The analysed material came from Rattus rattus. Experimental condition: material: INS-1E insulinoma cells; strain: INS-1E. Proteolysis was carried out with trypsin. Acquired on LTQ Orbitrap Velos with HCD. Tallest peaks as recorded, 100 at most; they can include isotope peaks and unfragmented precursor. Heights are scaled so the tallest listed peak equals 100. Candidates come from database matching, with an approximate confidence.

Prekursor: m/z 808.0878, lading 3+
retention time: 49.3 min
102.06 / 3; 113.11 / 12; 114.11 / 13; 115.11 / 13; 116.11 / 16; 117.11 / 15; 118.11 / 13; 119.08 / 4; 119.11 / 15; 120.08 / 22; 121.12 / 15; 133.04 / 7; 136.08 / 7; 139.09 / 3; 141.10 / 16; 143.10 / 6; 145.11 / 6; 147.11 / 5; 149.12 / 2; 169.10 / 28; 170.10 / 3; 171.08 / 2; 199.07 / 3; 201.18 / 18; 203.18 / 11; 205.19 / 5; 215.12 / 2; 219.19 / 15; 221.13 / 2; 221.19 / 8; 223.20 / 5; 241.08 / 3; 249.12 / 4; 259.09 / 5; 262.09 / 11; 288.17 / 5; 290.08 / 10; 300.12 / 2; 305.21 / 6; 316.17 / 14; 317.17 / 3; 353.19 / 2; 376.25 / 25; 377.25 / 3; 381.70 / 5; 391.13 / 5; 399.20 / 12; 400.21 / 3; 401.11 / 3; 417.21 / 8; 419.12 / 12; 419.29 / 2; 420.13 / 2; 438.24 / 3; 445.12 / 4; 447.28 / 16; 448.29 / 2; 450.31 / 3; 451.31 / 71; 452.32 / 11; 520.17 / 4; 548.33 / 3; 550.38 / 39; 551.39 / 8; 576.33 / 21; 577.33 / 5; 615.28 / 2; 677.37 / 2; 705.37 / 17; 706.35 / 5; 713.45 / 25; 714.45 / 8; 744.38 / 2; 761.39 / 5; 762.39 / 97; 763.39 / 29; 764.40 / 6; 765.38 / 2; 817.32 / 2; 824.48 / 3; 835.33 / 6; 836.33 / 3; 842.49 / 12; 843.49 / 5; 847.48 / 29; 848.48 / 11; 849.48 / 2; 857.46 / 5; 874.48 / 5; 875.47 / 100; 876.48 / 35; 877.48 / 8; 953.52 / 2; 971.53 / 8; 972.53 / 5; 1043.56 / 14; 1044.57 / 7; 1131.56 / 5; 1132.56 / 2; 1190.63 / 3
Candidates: {"[iTRAQ8plex]-AAEEGIPAFTC[Carbamidomethyl]EEYVK[iTRAQ8plex]": "99%"}
Formula: C94[13C]14H168N24[15N]2O34S | Mass error: +2.8 ppm | Cleavages seen: 14 of 15 | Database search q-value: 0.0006 | Source protein: DIS3 homolog, exosome endoribonuclease and 3'-5' exoribonuclease (Dis3, F7EPZ4) | Location: 252-267 | Measured neutral mass: 2421.242 Da
Annotation:
- immonium E, 102.06
- reporter, 113.11
- reporter, 114.11
- reporter, 115.11
- reporter, 116.11
- reporter, 117.11
- reporter, 118.11
- reporter, 119.11
- reporter, 121.12
- immonium C(cam), 133.04
- immonium Y, 136.08
- internal-PA-CO, 141.10
- internal-PA, 169.10
- internal-PA iso1, 170.10
- internal-FT-CO, 221.13
- internal-EE-H2O, 241.08
- internal-FT, 249.12
- internal-EE, 259.09
- internal-TC[Carbamidomethyl], 262.09
- internal-C[Carbamidomethyl]E, 290.08
- tag ion, 305.21
- internal-PAF, 316.17
- internal-PAF iso1, 317.17
- b1, 376.25
- b1 iso1, 377.25
- internal-TC[Carbamidomethyl]E, 391.13
- internal-C[Carbamidomethyl]EE-H2O, 401.11
- internal-PAFT, 417.21
- internal-C[Carbamidomethyl]EE, 419.12
- a2, 419.29
- internal-C[Carbamidomethyl]EE iso1, 420.13
- b2, 447.28
- b2 iso1, 448.29
- y1, 451.31
- y1 iso1, 452.32
- internal-TC[Carbamidomethyl]EE, 520.17
- a3, 548.33
- y2, 550.38
- y2 iso1, 551.39
- b3, 576.33
- b3 iso1, 577.33
- a4, 677.37
- b4, 705.37
- y3, 713.45
- y3 iso1, 714.45
- b5-H2O, 744.38
- b5, 762.39
- b5 iso1, 763.39
- b5 iso2, 764.40
- y10-H2O++, 765.38
- y4-H2O, 824.48
- y4, 842.49
- y4 iso1, 843.49
- a6, 847.48
- a6 iso1, 848.48
- a6 iso2, 849.48
- b6-H2O, 857.46
- b6, 875.47
- b6 iso1, 876.48
- b6 iso2, 877.48
- y5-H2O, 953.52
- y5, 971.53
- y5 iso1, 972.53
- b8, 1043.56
- b8 iso1, 1044.57
- y6, 1131.56
- y6 iso1, 1132.56
- b9, 1190.63